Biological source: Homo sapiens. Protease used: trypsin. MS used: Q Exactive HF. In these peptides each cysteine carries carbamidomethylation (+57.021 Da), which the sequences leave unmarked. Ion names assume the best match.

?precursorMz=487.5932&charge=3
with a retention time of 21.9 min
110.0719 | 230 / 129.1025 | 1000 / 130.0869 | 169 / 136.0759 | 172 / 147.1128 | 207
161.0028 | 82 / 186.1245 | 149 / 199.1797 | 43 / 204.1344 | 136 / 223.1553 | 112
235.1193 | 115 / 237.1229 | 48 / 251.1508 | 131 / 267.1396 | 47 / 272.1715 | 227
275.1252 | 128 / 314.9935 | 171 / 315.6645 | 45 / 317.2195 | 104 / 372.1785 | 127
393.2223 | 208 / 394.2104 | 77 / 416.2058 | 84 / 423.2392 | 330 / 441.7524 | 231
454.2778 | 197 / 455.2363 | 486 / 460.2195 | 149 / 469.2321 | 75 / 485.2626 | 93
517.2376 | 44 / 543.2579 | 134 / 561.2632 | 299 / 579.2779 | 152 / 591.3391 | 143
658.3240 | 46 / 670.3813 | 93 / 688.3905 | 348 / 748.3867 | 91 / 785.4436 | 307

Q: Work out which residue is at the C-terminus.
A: Lysine, K.

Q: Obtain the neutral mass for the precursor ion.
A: The neutral mass is 1459.758 Da, from (m/z − 1.00728) × 3.

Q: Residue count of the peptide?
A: Number of residues: 13.

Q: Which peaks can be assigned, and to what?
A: y1 +K (147.11); y2 +G (204.13); y3 +I (317.22); y4 +H (454.28); y5 +H (591.34); y6 +P (688.39); y7 +P (785.44); y7^2 (393.22); y8^2 +P (441.75); b5 (579.28); y1-18 (129.10); y1-17 (130.09); y2-18 (186.12); b4-18 (460.22); b5-18 (561.26); b6-18 (658.32); HI-28 internal (223.16); PH internal (235.12); HI internal (251.15); HH internal (275.13); PHH internal (372.18); PPHH internal (469.23); PHHI internal (485.26); H immonium (110.07); Y immonium (136.08)

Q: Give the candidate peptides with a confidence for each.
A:
- EGKYTPPPHHIGK [0.99]

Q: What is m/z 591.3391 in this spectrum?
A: m/z 591.3391 is identified as y5, representing the last 5 residues (HHIGK), charge 1+.